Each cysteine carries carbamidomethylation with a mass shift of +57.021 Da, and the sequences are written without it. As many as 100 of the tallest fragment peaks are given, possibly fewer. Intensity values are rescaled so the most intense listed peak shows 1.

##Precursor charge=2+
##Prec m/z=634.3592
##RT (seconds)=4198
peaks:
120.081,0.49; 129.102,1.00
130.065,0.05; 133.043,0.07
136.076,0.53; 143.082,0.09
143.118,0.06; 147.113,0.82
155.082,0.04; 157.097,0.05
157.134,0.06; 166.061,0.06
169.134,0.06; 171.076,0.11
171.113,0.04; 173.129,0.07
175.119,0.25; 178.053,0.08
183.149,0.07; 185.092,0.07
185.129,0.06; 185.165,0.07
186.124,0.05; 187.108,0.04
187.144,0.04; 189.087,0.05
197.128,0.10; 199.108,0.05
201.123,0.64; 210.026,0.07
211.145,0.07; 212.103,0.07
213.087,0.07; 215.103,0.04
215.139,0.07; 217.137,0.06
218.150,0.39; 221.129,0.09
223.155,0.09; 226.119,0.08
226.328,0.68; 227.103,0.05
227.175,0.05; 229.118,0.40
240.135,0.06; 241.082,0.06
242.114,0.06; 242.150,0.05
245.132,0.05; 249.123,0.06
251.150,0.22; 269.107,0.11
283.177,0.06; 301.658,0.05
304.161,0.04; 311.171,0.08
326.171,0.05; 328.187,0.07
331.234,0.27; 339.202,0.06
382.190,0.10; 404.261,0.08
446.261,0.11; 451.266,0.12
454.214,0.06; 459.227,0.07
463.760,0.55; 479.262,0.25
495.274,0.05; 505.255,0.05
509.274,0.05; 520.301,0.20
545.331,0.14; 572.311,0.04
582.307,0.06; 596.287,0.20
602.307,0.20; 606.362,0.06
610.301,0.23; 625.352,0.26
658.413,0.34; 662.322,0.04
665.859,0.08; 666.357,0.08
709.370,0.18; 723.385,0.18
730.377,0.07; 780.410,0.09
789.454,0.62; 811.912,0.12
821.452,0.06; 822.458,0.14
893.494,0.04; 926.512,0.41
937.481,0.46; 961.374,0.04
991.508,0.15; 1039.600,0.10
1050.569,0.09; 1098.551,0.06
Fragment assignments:
  147.113 y1 +K
  218.150 y2 +A
  331.234 y3 +L
  446.261 y4 +D
  545.331 y5 +V
  658.413 y6 +L
  789.454 y7 +M
  926.512 y8 +H
  463.760 y8²⁺
  1039.600 y9 +L
  520.301 y9²⁺
  229.118 b2 +EV
  479.262 b4 +LH
  610.301 b5 +M
  723.385 b6 +L
  822.458 b7 +V
  937.481 b8 +D
  1050.569 b9 +L
  129.102 y1-H2O
  201.123 a2
  451.266 a4
  582.307 a5
  625.352 p-H2O²⁺
  157.134 internal LA-CO
  185.129 internal LA
  187.108 internal VD-CO
  215.103 internal VD
  217.137 internal ML-CO
  223.155 internal LH-CO
  245.132 internal ML
  251.150 internal LH
  269.107 internal HM
  328.187 internal LVD
  382.190 internal LHM
  459.227 internal MLVD
  495.274 internal LHML
Rank 1: EVLHMLVDLAK 98%
Chemical formula: C57H98N14O16S | Error: +2.6 ppm | Matched intensity: 59% | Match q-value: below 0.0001 | Source protein: Glucose-6-phosphate isomerase (Gpi, Q6P6V0) | Protein's organism: Rattus norvegicus | Order not fixed by the main ion series: E1-V2

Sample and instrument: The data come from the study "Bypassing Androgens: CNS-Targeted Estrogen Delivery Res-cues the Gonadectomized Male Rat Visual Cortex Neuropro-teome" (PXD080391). Organism of origin: Rattus norvegicus. The sample: strain: Brown Norway; material: visual cortex. The enzyme used for digestion was trypsin. The peptides were measured on Orbitrap Exploris 480.